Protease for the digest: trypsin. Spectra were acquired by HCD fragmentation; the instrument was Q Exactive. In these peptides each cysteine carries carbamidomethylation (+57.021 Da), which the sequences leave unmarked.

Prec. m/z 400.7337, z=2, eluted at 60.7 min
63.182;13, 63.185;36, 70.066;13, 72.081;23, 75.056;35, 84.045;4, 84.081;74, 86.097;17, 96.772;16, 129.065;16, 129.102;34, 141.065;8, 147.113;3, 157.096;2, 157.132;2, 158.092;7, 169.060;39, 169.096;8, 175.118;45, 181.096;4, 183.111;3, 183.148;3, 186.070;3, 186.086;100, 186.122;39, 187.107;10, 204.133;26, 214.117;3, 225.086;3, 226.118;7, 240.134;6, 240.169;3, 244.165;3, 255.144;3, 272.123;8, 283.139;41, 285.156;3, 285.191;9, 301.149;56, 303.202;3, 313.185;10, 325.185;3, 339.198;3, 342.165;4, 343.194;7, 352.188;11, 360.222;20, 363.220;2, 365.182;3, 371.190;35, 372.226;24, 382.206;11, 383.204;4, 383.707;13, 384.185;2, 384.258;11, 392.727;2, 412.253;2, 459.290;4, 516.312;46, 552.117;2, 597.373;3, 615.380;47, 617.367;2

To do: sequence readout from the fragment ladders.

The precursor appears at m/z 400.7337 with charge 2+; its neutral mass is 799.453 Da.

Beginning at water plus a proton (19.018), read the y ions from the C-terminus:
y1 147.113: +128.095 = K
y2 204.133: +57.020 = G
y3 303.202: +99.069 = V
y4 360.222: +57.020 = G
y5 459.290: +99.068 = V
y6 516.312: +57.022 = G
y7 615.380: +99.068 = V
Remaining mass between the last y ion and MH+: 185.08 = a gap consistent with A + N, or G + Q

b series | from N-terminus | start H+ (1.007):
b2 186.086: +185.079 = a gap consistent with A + N, or G + Q
b3 285.156: +99.070 = V

Reading, N- to C-terminus: (185.079 Da)VGVGVGK (unresolved stretches are given as masses).

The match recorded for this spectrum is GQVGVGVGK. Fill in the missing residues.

GQ weighs 185.080, for the gap of 185.079.
Calculated mass 799.455 Da; observed 799.453 Da.

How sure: near certain
Annotation: immonium V (72.08), immonium Q-NH3 (84.05), immonium K-NH3 (84.08), y1-H2O+ (129.10), y1+ (147.11), a2+ (158.09), b2-NH3+ (169.06), b2+ (186.09), y2-H2O+ (186.12), y2-NH3+ (187.11), y2+ (204.13), int GVG (214.12), b3+ (285.16), y3-H2O+ (285.19), y3+ (303.20), int VGVG (313.19), y4-NH3+ (343.19), y4+ (360.22), y8++ (372.23), y5+ (459.29), y6+ (516.31), y7+ (615.38)